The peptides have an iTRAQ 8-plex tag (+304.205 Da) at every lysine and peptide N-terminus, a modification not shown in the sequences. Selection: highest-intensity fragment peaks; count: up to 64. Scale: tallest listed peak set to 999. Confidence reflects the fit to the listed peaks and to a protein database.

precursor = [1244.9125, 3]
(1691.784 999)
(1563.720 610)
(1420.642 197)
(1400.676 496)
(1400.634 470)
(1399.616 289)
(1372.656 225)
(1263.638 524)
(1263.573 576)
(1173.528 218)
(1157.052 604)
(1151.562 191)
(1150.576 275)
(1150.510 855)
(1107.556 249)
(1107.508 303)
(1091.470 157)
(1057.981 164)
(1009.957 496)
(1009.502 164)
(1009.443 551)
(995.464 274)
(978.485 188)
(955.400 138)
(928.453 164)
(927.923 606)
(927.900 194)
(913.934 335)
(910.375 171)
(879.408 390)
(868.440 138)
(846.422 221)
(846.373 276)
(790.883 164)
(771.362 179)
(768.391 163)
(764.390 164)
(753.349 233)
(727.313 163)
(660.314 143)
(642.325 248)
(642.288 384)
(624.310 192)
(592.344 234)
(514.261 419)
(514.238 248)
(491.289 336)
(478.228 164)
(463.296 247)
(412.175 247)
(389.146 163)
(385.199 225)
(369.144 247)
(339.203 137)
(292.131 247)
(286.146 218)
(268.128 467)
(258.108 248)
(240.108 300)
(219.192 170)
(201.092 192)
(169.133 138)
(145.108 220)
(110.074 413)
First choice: WTGDDVGDLHYQYYPVVPSTVEQEMAEATGA
ID confidence: probable, 90%
Monoisotopic mass: 3731.7244 Da; Backbone bonds with an ion: 15 of 30; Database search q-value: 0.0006
Peak annotations:
| m/z | ion |
|---|---|
| 110.074 | immonium H |
| 389.146 | int QEM |
| 463.296 | a1 |
| 491.289 | b1 |
| 592.344 | b2 |
| 764.390 | b4 |
| 879.408 | b5 |
| 927.923 | b13++ |
| 978.485 | b6 |
| 1009.443 | b14++ |
| 1057.981 | b15++ |
| 1107.508 | b16++ |
| 1150.510 | b8 |
| 1157.052 | b17++ |
| 1263.638 | b9 |
| 1400.676 | b10 |
| 1420.642 | y14 |
| 1563.720 | b11 |
| 1691.784 | b12 |

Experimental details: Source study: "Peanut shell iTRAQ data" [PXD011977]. The sample was sourced from Arachis hypogaea. Sample details: run type: fraction series; material: shell; extract: high-pH reversed-phase peptide fraction; itraq channels: mixed treatment conditions. Proteins were subjected to digestion with trypsin. Instrument: TripleTOF 5600.